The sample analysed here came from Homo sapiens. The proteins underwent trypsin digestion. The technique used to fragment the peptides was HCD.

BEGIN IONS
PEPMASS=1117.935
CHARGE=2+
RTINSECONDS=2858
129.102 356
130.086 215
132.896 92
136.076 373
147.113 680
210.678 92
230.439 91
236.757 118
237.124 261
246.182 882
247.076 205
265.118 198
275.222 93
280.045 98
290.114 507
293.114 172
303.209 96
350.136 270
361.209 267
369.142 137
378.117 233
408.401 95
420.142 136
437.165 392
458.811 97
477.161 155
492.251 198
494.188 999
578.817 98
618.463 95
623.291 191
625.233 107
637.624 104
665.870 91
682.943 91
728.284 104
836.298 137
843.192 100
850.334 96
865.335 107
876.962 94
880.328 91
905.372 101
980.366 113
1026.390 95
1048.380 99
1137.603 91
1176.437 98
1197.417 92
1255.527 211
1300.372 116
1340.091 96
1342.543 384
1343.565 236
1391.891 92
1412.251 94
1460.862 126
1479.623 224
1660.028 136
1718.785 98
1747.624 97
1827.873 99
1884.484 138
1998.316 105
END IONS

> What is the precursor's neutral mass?
A neutral mass of 2233.855 Da follows from (m/z − 1.00728) × 2.

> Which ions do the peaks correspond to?
y1 (147.113), y2 (246.182), y3 (361.209), y4 (492.251), y5 (623.291), y10 (1255.527), y11 (1342.543), y12 (1479.623), b3 (437.165), b4 (494.188), b5 (625.233), b8 (980.366), y1-H2O (129.102), y1-NH3 (130.086), b2-H2O (290.114), MD internal (247.076), YE-CO internal (265.118), YE internal (293.114), YEG internal (350.136), MMD internal (378.117), imm Y (136.076)

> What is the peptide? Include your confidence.
(carb)-TYEGMMHSSC(cam)QQEMMDVK (99%)

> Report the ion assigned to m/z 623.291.
The m/z 623.291 peak is y5, meaning the last 5 residues (MMDVK), charge 1+.

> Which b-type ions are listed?
b3, b4, b5 and b8.

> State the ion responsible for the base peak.
m/z 494.188 is assigned as b4, that is, the first 4 residues (TYEG), charge 1+.

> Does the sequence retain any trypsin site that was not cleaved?
No, none.